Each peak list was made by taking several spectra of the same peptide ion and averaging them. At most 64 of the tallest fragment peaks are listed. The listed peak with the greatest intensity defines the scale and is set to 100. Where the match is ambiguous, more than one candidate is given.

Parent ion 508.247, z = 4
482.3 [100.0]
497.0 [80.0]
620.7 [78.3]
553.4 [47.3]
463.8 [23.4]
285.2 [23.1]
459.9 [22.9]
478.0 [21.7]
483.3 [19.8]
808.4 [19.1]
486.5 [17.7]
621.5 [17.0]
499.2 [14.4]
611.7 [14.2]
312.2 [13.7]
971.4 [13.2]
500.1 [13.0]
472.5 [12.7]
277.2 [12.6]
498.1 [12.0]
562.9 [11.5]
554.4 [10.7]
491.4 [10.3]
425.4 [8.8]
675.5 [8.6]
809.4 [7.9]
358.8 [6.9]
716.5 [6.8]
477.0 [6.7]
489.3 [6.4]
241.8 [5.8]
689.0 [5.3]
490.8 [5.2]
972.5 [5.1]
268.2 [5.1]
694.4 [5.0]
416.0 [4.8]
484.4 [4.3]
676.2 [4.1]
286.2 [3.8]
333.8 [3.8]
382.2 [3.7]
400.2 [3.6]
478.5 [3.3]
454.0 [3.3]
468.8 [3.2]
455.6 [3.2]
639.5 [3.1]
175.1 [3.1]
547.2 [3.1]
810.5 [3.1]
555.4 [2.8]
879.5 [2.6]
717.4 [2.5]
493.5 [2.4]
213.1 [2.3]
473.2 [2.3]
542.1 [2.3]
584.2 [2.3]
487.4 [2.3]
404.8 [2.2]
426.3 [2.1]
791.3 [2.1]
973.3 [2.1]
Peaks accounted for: {"175.1": "y1", "312.2": "y2", "425.4": "y3", "482.3": "y4", "553.4": "y5", "277.2": "y5++", "716.5": "y6", "562.9": "y9++", "620.7": "y10++", "689.0": "y11++", "459.9": "y11+++", "791.3": "b6", "426.3": "y3 isotope", "483.3": "y4 isotope", "554.4": "y5 isotope", "717.4": "y6 isotope"}
Suggested sequence: KQSYFHDFFNYAGIHR (confident)
Elemental formula: C96H128N26O24; Share of listed intensity explained: 45%; Source protein: Beta-glucuronidase (uidA, P05804); Location: 157-172; Taxon: Escherichia coli; Order taken from the database: K1-F5, F8-N10

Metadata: The specimen is from Escherichia coli. Fragmentation was done with CID. The fragment scans are low resolution (about ±0.5 m/z).